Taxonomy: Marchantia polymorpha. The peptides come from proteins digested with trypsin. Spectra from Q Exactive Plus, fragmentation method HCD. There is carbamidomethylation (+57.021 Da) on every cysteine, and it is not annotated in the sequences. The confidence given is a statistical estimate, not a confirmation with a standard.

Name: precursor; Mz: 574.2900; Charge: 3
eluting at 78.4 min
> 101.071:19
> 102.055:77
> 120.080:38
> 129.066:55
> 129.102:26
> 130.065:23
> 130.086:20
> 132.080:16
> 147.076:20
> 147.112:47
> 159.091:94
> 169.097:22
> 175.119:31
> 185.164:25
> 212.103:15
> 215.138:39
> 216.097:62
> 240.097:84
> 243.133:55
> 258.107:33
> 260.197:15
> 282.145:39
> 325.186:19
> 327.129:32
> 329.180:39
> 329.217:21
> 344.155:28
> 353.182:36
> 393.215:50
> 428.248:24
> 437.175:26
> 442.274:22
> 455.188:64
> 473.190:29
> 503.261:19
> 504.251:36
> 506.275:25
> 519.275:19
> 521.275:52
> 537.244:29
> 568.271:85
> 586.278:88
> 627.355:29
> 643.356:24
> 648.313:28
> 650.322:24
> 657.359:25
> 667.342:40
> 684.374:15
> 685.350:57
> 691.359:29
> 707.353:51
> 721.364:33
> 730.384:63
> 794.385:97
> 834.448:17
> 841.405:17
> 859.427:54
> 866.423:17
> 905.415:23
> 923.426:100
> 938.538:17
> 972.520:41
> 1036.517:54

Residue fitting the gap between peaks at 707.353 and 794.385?
Gap: 87.032 | Match: serine (S) | Residue mass: 87.032

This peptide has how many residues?
Length: 14 residues.

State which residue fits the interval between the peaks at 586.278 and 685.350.
The step is 99.072; valine (V) has residue mass 99.068 and matches it.

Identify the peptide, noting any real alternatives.
EQSQLVIESWQM[Oxidation]VK, 0.99

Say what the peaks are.
147.112 → y1
393.215 → y3
521.275 → y4
707.353 → y5
794.385 → y6
923.426 → y7
1036.517 → y8
258.107 → b2
586.278 → b5
685.350 → b6
129.102 → y1-18
130.086 → y1-17
329.217 → y3-64
503.261 → y4-18
504.251 → y4-17
643.356 → y5-64
730.384 → y6-64
859.427 → y7-64
905.415 → y7-18
240.097 → b2-18
327.129 → b3-18
455.188 → b4-18
568.271 → b5-18
667.342 → b6-18
102.055 → a1
657.359 → a6
215.138 → int(IE-28)
216.097 → int(QS)
243.133 → int(IE)
329.180 → int(SQL)
344.155 → int(QSQ)
428.248 → int(SQLV)
101.071 → immonium Q
159.091 → immonium W